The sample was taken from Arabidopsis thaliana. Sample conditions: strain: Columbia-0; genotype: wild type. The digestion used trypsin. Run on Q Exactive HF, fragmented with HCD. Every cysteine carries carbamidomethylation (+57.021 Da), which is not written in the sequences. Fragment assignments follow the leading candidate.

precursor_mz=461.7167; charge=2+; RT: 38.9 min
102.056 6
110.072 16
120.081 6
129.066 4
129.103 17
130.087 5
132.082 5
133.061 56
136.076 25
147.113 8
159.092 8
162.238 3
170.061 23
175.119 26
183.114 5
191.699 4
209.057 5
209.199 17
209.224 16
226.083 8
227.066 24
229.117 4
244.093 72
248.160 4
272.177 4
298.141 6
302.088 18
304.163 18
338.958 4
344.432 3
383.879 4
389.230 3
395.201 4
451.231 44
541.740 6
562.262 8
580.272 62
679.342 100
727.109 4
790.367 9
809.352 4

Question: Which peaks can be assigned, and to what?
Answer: y1 = 175.119 | y2 = 304.163 | y3 = 451.231 | y4 = 580.272 | y5 = 679.342 | b2 = 244.093 | y4-H2O = 562.262 | y6-NH3 = 790.367 | y6-H2O(2+) = 395.201 | b2-H2O = 226.083 | b2-NH3 = 227.066 | internal VE = 229.117 | imm E = 102.056 | imm F = 120.081

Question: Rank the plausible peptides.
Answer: DQVEFER (confident, 99%)

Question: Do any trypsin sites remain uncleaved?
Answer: The peptide contains none.

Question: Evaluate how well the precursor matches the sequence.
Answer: Theoretical m/z 461.7169; mass error -0.4 ppm.